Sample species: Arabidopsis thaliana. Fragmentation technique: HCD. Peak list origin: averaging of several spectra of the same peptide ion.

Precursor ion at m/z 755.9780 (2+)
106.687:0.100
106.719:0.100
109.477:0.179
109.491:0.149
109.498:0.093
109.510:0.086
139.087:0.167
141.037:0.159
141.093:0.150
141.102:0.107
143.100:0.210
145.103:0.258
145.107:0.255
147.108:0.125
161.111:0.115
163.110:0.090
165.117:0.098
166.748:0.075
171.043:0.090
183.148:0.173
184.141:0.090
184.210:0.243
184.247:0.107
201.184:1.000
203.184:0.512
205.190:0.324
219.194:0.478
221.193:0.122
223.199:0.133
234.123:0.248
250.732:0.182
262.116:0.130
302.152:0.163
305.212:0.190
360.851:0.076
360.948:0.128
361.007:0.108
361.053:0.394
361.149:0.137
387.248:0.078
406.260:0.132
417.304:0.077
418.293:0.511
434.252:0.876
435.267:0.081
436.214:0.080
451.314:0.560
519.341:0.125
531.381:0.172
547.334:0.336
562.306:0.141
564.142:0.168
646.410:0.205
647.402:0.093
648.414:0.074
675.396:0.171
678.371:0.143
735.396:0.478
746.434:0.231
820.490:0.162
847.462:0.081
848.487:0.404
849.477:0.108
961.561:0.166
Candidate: (itraq8)-ELMGLLVK(itraq8)
Confidence in the match: very strong, 99%
Alternative assignments: n/a
Molecular formula: C55[13C]14H123N15[15N]2O17S
Share of listed intensity explained: 29%
Bonds covered: 7 of 7
Protein match: Probable phosphoglucomutase, cytoplasmic 2 (At1g70730, Q9SGC1)
Location: 462-469
Species: Arabidopsis thaliana
Assigned peaks:
- b1, 434.252
- y1, 451.314
- b4, 735.396
- b5, 848.487
- b2, 547.334
- intact tag, 305.212
- b6, 961.561
- int. LMG, 302.152
- a5, 820.490
- b3, 678.371
- a1, 406.260
- a2, 519.341
- b5 isotope, 849.477